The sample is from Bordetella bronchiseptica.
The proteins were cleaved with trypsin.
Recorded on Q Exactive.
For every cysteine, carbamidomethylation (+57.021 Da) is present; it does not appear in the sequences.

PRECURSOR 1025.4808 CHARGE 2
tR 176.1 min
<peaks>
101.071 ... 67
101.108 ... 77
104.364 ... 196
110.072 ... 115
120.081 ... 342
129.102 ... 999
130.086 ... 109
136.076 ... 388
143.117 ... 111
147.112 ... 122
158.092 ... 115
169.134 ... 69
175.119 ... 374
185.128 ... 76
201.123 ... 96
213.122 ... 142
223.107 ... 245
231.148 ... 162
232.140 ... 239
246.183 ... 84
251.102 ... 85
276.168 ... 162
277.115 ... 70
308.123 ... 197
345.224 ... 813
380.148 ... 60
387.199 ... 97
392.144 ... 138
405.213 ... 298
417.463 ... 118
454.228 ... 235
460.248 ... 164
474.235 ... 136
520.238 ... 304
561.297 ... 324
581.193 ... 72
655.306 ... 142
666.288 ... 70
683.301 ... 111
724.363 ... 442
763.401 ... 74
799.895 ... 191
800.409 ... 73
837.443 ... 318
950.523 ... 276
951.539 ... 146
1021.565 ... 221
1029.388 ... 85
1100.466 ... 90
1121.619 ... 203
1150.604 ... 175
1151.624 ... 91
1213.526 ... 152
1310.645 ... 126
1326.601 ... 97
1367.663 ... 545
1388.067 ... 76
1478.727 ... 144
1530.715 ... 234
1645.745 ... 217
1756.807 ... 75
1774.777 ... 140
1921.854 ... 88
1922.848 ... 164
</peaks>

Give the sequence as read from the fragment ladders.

Converting the precursor at m/z 1025.4808 (2+) to neutral mass gives 2048.947 Da.

Here is the y series, read from the C-terminus and starting from water plus a proton (19.018):
y1 175.119: +156.101 = R
y2 232.140: +57.021 = G
y3 345.224: +113.084 = L/I
y4 460.248: +115.024 = D
y5 561.297: +101.049 = T
y6 724.363: +163.066 = Y
y7 837.443: +113.080 = L/I
y8 950.523: +113.080 = L/I
y9 1021.565: +71.042 = A
y10 1150.604: +129.039 = E
y11 1310.645: +160.041 = C(+57.02)
y12 1367.663: +57.018 = G
y13 1530.715: +163.052 = Y
y14 1645.745: +115.030 = D
y15 1774.777: +129.032 = E
y16 1921.854: +147.077 = F
MH+ minus the last y ion: 128.10 = K

Starting from a proton (1.007), the b series reads from the N-terminus:
b2 276.168: +275.161 = a gap (could be F + K, in either order)
b3 405.213: +129.045 = E
b4 520.238: +115.025 = D
b5 683.301: +163.063 = Y
b ion 1029.388: +346.087 = a stretch that the mass alone does not identify
b ion 1213.526: +184.138 = a gap (could be A + L/I, in either order)
b ion 1326.601: +113.075 = L/I

Match: KFEDYGCEAIIYTDIGR, calculated mass 2048.951 Da. The mass differences alone cannot distinguish L from I.

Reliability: near certain, 99%
Marked peaks:
| m/z | ion |
|---|---|
| 101.108 | a1 |
| 120.081 | imm. F |
| 136.076 | imm. Y |
| 158.092 | y1-17 |
| 175.119 | y1 |
| 185.128 | int AI |
| 232.140 | y2 |
| 276.168 | b2 |
| 277.115 | int FE |
| 345.224 | y3 |
| 387.199 | b3-18 |
| 392.144 | int FED |
| 405.213 | b3 |
| 460.248 | y4 |
| 520.238 | b4 |
| 561.297 | y5 |
| 655.306 | a5 |
| 666.288 | b5-17 |
| 683.301 | b5 |
| 724.363 | y6 |
| 837.443 | y7 |
| 950.523 | y8 |
| 1021.565 | y9 |
| 1029.388 | b8 |
| 1150.604 | y10 |
| 1213.526 | b10 |
| 1310.645 | y11 |
| 1326.601 | b11 |
| 1367.663 | y12 |
| 1530.715 | y13 |
| 1645.745 | y14 |
| 1756.807 | y15-18 |
| 1774.777 | y15 |
| 1921.854 | y16 |
| 1922.848 | y16 M+1 |